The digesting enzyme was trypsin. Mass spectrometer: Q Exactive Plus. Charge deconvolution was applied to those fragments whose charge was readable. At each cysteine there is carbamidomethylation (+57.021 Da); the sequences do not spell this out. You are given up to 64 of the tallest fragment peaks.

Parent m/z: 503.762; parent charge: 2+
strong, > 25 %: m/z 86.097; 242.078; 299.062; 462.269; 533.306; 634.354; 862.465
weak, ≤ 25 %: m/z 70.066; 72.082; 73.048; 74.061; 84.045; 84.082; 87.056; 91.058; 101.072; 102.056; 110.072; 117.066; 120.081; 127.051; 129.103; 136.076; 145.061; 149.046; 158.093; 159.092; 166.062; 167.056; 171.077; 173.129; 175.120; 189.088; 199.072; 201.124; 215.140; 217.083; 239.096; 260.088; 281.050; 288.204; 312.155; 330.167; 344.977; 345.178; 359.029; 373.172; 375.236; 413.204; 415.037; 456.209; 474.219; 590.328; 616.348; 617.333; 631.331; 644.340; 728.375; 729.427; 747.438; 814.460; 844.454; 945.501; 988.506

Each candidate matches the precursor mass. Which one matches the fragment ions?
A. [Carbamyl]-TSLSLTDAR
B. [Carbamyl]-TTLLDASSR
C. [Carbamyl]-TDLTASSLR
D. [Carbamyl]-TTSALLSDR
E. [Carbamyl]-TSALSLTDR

Answer: C
For the b and y ions, the match counts are 4 for A, 3 for B, 12 for C, 3 for D and 3 for E.

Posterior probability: 0.90
Peak identities: y1 at 175.120; y2 at 288.204; y3 at 375.236; y4 at 462.269; y5 at 533.306; y6 at 634.354; y7 at 747.438; y8 at 862.465; b1 at 145.061; b2 at 260.088; b3 at 373.172; b4 at 474.219; y1-17 at 158.093; y6-18 at 616.348; y6-17 at 617.333; y7-18 at 729.427; y8-18 at 844.454; b2-18 at 242.078; b4-18 at 456.209; a1 at 117.066; a3 at 345.178; int(SL-28) at 173.129; int(SL) at 201.124; int(LT) at 215.140; int(DLT-18) at 312.155; int(DLT) at 330.167; Imm-T at 74.061; Imm-L/I at 86.097